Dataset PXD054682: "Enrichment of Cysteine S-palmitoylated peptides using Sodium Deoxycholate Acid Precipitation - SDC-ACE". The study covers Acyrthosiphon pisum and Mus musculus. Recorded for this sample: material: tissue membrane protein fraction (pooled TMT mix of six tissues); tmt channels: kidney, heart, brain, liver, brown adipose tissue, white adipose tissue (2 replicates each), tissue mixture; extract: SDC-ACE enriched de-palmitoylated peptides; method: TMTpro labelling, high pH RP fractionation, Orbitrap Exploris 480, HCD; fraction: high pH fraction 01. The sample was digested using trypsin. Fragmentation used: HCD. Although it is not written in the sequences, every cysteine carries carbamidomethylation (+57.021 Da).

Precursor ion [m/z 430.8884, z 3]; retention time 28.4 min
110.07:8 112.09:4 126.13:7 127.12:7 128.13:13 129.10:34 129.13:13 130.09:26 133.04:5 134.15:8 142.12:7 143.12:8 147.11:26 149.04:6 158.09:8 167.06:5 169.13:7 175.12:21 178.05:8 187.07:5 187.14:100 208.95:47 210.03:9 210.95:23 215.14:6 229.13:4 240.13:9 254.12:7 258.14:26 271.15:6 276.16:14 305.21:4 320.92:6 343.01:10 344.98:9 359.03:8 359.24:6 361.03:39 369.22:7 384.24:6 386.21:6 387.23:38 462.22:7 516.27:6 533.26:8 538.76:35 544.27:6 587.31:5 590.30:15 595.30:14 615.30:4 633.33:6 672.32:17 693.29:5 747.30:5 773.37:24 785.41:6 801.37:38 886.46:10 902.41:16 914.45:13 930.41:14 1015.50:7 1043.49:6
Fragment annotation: 147.11 = y(1)+ | 276.16 = y(2)+ | 462.22 = y(4)+ | 533.26 = y(5)+ | 693.29 = y(6)+ | 538.76 = y(9)++ | 595.30 = y(10)++ | 215.14 = b(2)+ | 886.46 = b(8)+ | 1015.50 = b(9)+ | 129.10 = y(1)-H2O+ | 130.09 = y(1)-NH3+ | 258.14 = y(2)-H2O+ | 187.14 = a(2)+ | 384.24 = internal-LNR | 112.09 = imm. R-NH3 | 133.04 = imm. C(cam)
Possible sequences:
1. TLNRLCAGEEK [99%]
PTMs: only the fixed ones
Chemical formula: C52H91N17O19S
Monoisotopic mass: 1289.6398 Da
Precursor error: +2.8 ppm
Bond coverage: 8 of 10
From protein: Phospholipid-transporting ATPase 11C (Atp11c, Q9QZW0)
Location: 5-15
Taxon: Mus musculus
Precursor neutral mass: 1289.643 Da
Residues whose order the peaks leave open: N3-L5